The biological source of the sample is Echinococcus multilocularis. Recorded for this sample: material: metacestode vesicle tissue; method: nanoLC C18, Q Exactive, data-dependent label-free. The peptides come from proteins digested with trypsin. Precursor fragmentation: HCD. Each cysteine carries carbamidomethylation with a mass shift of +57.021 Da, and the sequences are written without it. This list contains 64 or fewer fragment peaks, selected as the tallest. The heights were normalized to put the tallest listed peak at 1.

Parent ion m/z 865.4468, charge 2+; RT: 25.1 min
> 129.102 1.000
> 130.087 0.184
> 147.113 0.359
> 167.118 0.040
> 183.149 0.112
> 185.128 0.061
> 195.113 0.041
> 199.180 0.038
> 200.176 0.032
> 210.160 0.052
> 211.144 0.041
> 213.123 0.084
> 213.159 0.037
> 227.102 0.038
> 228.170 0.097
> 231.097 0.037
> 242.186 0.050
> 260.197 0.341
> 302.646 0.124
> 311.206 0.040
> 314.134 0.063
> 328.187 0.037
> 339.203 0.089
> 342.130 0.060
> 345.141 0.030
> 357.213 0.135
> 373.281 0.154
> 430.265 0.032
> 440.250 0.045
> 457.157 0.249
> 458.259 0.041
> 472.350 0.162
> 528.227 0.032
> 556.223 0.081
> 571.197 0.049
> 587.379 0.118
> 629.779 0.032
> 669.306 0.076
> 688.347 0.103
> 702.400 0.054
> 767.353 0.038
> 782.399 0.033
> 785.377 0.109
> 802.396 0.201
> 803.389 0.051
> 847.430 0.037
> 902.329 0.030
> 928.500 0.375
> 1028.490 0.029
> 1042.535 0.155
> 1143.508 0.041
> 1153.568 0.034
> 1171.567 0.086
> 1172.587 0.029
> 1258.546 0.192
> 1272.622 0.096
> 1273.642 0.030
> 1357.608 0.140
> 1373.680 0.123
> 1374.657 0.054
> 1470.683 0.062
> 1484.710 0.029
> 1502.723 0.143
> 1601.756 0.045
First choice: KVETTENPEDDVLLK
Confidence: almost certain
Modified residues: none | Cleavages seen: 12 of 14 | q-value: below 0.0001 | Protein match: 40S ribosomal protein S8 (EmuJ_000331100, A0A068XZQ3) | Residues: 130-144 | Taxon: Echinococcus multilocularis
Fragment assignments: y1-H2O = 129.102, y8 = 928.500, y1 = 147.113, y2 = 260.197, internal-PEDD = 457.157, b7 = 802.396, b11 = 1258.546, y1-NH3 = 130.087, y4 = 472.350, y9 = 1042.535, y3 = 373.281, y13 = 1502.723, b12 = 1357.608, b3 = 357.213, y12 = 1373.680, y5 = 587.379, b7-NH3 = 785.377, b6 = 688.347, b2 = 228.170, y11 = 1272.622, b3-H2O = 339.203, y10 = 1171.567, internal-PEDDV = 556.223, internal-PEDDVL = 669.306, b13 = 1470.683, internal-PED = 342.130, y6 = 702.400, b2-H2O = 210.160, y2-H2O = 242.186, b4-H2O = 440.250, b4 = 458.259, b10 = 1143.508, b2-NH3 = 211.144, internal-PE = 227.102, internal-ET = 231.097, internal-VL = 213.159, internal-DVL = 328.187, y10-H2O = 1153.568, a4 = 430.265, b11++ = 629.779, a2 = 200.176, internal-TEN = 345.141, y13-H2O = 1484.710, b9 = 1028.490